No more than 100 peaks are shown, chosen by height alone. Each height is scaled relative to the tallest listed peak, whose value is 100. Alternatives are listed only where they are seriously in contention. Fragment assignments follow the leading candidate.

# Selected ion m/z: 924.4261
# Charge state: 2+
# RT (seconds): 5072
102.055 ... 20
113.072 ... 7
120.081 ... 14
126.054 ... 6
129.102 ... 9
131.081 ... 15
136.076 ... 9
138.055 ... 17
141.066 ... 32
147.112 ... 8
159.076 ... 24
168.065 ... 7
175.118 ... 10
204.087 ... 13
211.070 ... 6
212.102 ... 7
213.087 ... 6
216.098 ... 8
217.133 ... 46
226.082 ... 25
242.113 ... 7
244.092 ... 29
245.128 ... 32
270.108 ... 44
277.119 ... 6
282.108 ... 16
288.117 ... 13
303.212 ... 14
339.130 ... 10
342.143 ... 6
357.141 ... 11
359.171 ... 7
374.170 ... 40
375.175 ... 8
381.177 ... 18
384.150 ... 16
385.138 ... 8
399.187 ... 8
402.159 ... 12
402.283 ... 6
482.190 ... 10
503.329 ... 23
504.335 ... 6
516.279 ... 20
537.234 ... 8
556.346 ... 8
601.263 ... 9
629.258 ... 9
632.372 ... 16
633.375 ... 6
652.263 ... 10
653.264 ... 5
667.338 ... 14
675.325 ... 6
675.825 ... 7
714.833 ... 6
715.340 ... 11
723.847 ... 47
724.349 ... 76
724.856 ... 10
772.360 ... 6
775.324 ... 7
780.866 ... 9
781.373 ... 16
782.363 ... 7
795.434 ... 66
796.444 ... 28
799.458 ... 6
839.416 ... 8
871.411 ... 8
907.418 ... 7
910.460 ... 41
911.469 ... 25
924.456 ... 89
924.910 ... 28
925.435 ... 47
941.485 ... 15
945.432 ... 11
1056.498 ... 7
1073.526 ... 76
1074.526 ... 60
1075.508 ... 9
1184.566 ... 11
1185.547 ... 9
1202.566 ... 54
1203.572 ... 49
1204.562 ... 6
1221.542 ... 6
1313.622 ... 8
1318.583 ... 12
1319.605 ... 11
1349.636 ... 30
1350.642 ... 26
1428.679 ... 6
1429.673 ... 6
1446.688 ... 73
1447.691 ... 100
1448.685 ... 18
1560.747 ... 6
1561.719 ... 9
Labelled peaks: E immonium 102.06 | F immonium 120.08 | y1-18 129.10 | a2 131.08 | Y immonium 136.08 | b2-18 141.07 | y1 147.11 | b2 159.08 | internal NP 212.10 | internal EN-28 216.10 | internal PF-28 217.13 | internal EN-18 226.08 | internal EN 244.09 | internal PF 245.13 | b3-18 270.11 | internal FE 277.12 | b3 288.12 | y2 303.21 | internal NPF 359.17 | internal PFE 374.17 | internal PFE 13C 375.18 | b4-18 384.15 | b4-17 385.14 | b4 402.16 | y3 402.28 | b5-17 482.19 | y4 503.33 | y4 13C 504.34 | internal PFEY 537.23 | b6-17 629.26 | y5 632.37 | y5 13C 633.38 | internal PFEYD 652.26 | internal PFEYD 13C 653.26 | y10^2 675.33 | y10^2 13C 675.83 | y11-17^2 715.34 | y11^2 723.85 | y11^2 13C 724.35 | y11^2 13C2 724.86 | y12-17^2 772.36 | b7 775.32 | y12^2 780.87 | y12^2 13C 781.37 | y6 795.43 | y6 13C 796.44 | y7 910.46 | y7 13C 911.47 | y8-17 1056.50 | y8 1073.53 | y8 13C 1074.53 | y9-18 1184.57 | y9-17 1185.55 | y9 1202.57 | y9 13C 1203.57 | y10 1349.64 | y10 13C 1350.64 | y11-18 1428.68 | y11-17 1429.67 | y11 1446.69 | y11 13C 1447.69 | y11 13C2 1448.69
Top hit: GTENPFEYDYETVRK (confidence 0.99)
Calculated monoisotopic mass: 1846.8374 Da; Mass error: +0.2 ppm; Backbone bonds with an ion: 13 of 14; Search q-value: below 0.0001; Source protein: Sodium/potassium-transporting ATPase subunit gamma (Fxyd2, Q04646); Protein positions: 18-32; Precursor neutral mass: 1846.838 Da; Residues the ladder does not order: G1-T2

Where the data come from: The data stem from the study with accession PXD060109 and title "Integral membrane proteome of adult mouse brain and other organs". The origin of the sample is Mus musculus. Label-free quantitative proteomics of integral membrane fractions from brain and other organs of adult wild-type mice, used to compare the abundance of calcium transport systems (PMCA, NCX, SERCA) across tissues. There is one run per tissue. Conditions of this sample: genotype: wild type; material: kidney; extract: integral membrane fraction (carbonate-extracted); time: adult. Cleavage enzyme: trypsin.